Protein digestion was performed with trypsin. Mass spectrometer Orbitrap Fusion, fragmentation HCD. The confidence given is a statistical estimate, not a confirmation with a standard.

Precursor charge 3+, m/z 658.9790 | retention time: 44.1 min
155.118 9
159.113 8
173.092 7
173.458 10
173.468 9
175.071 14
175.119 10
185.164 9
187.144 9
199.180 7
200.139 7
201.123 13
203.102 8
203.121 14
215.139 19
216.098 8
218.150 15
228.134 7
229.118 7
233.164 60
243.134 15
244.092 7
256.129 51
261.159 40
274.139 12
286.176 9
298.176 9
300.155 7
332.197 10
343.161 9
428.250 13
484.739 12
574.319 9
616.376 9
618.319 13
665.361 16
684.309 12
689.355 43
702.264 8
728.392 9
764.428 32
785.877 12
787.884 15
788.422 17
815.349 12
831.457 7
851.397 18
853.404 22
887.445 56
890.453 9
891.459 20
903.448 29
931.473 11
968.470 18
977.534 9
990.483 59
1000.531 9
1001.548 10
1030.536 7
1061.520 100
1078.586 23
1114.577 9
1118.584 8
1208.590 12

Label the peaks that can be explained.
b2 = 175.07 | y2-H2O = 200.14 | y2-NH3 = 201.12 | y2 = 218.15 | b3-H2O = 256.13 | b3 = 274.14 | y4-NH3 = 428.25 | y5 = 574.32 | y14++ = 785.88 | y15++ = 851.40 | y8 = 887.45 | y9 = 1000.53 | y10 = 1114.58

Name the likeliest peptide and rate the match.
1. SSVMFDGHNLPTDENLAK: near certain, 99%